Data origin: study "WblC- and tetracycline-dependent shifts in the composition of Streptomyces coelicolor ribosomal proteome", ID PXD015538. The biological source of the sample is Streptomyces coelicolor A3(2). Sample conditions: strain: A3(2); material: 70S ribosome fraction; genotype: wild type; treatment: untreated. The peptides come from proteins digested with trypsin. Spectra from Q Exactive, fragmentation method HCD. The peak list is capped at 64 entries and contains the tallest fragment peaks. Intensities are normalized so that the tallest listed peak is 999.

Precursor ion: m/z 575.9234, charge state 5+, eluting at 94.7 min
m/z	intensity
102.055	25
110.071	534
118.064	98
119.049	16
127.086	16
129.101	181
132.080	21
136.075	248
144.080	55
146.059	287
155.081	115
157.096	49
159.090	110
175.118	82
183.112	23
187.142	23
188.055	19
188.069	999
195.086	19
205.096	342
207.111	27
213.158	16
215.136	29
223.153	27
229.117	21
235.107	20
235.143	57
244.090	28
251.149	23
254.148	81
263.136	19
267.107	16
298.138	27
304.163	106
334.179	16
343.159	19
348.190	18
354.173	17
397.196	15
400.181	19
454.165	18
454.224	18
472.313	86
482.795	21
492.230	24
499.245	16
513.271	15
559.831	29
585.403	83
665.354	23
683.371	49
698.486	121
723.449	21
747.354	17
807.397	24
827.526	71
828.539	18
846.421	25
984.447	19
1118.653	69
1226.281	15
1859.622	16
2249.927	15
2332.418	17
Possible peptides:
1) VPGVLYGHGSDPLHLTLPGHELLLALR picked at isotope +1 (probable)
Modified residues: none
Theoretical neutral mass: 2873.5916 Da
Matched intensity: 31%
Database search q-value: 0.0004
Protein match: Large ribosomal subunit protein bL25 (rplY, Q9K3T9)
Residues: 28-54
Protein's organism: Streptomyces coelicolor
Neutral mass: 2874.581 Da (M+1 peak)
Order not fixed by the main ion series: V1-G3, V4-H14, L15-L17, P18-G19, L24-L26
Fragment annotation:
175.12 → y1 +R
472.31 → y4 +LAL
585.40 → y5 +L
698.49 → y6 +L
827.53 → y7 +E
482.80 → y8²⁺ +H
1118.65 → y10 +PG
559.83 → y10²⁺
723.45 → y13²⁺ +LTL
254.15 → b3 +VPG
102.06 → imm. E
110.07 → imm. H
136.08 → imm. Y